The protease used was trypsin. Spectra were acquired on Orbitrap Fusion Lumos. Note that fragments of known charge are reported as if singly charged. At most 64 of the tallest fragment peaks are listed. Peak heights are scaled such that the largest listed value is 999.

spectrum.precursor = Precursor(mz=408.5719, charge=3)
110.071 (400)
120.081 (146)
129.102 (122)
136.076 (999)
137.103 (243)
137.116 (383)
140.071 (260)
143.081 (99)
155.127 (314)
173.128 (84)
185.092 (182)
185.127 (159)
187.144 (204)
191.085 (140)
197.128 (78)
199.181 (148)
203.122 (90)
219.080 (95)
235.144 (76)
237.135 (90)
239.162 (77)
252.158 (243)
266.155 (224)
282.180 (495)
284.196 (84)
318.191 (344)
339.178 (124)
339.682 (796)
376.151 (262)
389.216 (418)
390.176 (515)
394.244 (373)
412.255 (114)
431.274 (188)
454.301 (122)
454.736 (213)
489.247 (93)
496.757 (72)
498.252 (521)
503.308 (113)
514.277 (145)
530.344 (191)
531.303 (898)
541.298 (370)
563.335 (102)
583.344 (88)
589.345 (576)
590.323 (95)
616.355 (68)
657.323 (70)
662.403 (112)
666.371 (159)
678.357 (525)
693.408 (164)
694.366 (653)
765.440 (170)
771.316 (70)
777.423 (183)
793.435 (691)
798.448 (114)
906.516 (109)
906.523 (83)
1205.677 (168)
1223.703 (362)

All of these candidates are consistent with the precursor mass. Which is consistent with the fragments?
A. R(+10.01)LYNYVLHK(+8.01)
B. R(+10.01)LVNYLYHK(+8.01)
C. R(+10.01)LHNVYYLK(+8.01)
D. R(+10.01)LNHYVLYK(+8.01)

Choice D (R(+10.01)LNHYVLYK(+8.01)).

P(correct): 0.99
Explained peaks:
Imm-Y	136.076
b4	531.303
b6	793.435
b5	694.366
Imm-H	110.071
y1-18	137.116
b3	394.244
parent	1223.703
y2	318.191
y1	155.127
b4^2+	266.155
y4	530.344
y3	431.274
a6	765.440
y5	693.408
a5	666.371
b4-17	514.277
a4	503.308
b7	906.516